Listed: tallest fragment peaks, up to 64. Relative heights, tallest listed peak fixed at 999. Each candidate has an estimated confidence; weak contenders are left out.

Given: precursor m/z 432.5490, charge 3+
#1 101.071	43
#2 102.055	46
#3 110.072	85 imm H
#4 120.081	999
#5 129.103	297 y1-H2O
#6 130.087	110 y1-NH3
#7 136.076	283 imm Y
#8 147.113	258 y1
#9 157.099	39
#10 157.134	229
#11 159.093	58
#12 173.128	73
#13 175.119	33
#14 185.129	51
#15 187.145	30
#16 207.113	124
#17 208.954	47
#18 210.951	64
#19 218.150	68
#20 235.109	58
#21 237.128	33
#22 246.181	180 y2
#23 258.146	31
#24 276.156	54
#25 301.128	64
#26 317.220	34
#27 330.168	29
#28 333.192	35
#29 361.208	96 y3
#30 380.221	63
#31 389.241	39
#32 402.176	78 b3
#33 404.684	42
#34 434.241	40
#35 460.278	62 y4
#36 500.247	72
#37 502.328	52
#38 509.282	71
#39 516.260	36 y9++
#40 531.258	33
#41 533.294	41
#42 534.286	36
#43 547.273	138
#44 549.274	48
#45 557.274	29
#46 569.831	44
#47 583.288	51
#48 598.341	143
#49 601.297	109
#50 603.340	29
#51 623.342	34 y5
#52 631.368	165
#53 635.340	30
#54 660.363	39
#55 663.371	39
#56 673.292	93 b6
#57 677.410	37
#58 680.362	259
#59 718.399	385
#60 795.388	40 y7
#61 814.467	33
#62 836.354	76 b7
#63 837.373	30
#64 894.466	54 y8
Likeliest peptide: TYHVGDYVDVK
P(correct): 99%
PTMs: none; Precursor mass error: +4.5 ppm; Bonds covered: 8 of 10; Neutral mass: 1294.625 Da; Residues the ladder does not order: T1-Y2, G5-D6

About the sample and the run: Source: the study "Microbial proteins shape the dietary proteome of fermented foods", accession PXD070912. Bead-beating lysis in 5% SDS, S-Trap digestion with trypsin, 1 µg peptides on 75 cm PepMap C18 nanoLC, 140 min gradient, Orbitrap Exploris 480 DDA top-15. Digestion protease: trypsin. The instrument in this experiment was Orbitrap Exploris 480; ions were fragmented by HCD.